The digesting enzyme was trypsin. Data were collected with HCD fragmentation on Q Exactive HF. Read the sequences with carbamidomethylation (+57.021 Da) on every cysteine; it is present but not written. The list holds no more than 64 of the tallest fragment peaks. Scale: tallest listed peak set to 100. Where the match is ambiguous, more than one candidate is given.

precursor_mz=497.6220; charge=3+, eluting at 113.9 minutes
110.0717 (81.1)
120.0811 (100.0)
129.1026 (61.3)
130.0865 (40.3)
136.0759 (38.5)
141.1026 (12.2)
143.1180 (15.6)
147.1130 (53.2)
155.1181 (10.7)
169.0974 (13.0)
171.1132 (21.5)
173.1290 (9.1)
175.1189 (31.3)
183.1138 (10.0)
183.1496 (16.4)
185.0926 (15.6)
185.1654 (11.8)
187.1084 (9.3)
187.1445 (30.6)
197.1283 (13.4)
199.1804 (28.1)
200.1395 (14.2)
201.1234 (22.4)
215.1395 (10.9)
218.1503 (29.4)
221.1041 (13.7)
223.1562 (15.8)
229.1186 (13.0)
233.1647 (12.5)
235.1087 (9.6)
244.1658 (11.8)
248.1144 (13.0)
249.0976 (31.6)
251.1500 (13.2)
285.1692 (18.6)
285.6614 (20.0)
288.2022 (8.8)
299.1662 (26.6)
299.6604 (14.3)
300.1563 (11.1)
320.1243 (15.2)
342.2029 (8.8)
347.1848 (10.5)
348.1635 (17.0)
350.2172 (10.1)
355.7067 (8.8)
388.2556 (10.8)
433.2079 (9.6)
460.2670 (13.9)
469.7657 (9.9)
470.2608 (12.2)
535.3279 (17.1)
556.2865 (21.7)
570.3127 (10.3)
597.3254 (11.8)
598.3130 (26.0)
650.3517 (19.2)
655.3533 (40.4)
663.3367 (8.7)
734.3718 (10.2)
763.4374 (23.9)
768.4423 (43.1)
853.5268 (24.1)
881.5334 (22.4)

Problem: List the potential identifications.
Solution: QHVLHIIDFGLAK, probability 99%

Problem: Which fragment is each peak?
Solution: 120.0811 is immonium F; 110.0717 is immonium H; 129.1026 is y1-H2O; 147.1130 is y1; 130.0865 is y1-NH3; 249.0976 is b2-NH3; 218.1503 is y2; 299.1662 is b5-H2O(2+); 598.3130 is b5-NH3; 763.4374 is y7; 201.1234 is y2-NH3; 171.1132 is internal GL; 650.3517 is y6; 535.3279 is y5; 348.1635 is b3-NH3; 223.1562 is internal LH-CO; 143.1180 is internal GL-CO; 320.1243 is internal DFG; 299.6604 is b5-NH3(2+); 200.1395 is y2-H2O; 460.2670 is b4-H2O; 251.1500 is internal LH; 229.1186 is internal ID; 248.1144 is b2-H2O; 470.2608 is b8-NH3(2+); 597.3254 is b5-H2O; 388.2556 is y4; 347.1848 is b3-H2O; 350.2172 is internal HVL; 469.7657 is b8-H2O(2+); 433.2079 is internal IDFG; 355.7067 is b6-H2O(2+); 342.2029 is internal IID

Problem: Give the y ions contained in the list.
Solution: y1, y2, y4, y5, y6 and y7.

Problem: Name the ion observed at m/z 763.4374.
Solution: Identity of m/z 763.4374: y7 - the last 7 residues (IDFGLAK), charge 1+.

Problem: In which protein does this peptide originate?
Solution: Casein kinase I gamma (csnk-1, Q8WQ99, Caenorhabditis elegans), residues 163 to 175.

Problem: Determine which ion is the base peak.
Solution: m/z 120.0811, ion immonium F, the immonium ion of phenylalanine.